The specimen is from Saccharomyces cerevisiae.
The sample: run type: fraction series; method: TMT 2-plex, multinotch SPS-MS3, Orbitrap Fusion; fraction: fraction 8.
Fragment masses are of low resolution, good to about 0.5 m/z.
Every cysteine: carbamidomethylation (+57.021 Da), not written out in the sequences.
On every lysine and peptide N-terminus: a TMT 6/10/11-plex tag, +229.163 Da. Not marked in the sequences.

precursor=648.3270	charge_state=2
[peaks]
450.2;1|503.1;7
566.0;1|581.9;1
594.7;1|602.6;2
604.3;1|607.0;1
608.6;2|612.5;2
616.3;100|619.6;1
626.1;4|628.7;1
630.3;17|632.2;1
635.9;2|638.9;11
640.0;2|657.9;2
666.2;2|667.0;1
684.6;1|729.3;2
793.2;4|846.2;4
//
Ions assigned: none made
Candidate peptides: unidentified